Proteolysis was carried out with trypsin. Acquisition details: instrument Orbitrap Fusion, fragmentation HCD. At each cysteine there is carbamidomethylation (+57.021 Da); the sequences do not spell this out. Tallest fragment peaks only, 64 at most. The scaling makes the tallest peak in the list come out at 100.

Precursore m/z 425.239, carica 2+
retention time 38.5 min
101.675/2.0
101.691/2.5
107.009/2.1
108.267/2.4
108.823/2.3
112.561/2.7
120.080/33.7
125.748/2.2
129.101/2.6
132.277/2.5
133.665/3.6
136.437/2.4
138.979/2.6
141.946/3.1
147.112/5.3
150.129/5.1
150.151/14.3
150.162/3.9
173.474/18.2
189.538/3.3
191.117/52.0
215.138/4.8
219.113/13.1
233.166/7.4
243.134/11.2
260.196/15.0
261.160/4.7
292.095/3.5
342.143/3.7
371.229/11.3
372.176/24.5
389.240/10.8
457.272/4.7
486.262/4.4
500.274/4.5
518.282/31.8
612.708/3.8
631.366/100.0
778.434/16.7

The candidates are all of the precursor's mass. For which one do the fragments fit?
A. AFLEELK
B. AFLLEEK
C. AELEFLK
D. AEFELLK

A, i.e. AFLEELK.

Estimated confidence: near certain
Fragment assignments: y1 at 147.112, y2 at 260.196, y3 at 389.240, y4 at 518.282, y5 at 631.366, y6 at 778.434, b2 at 219.113, y1-H2O at 129.101, y3-H2O at 371.229, y4-H2O at 500.274, a2 at 191.117, internal LE-CO at 215.138, internal FL-CO at 233.166, internal LE at 243.134, internal FL at 261.160, internal LEE at 372.176, F immonium at 120.080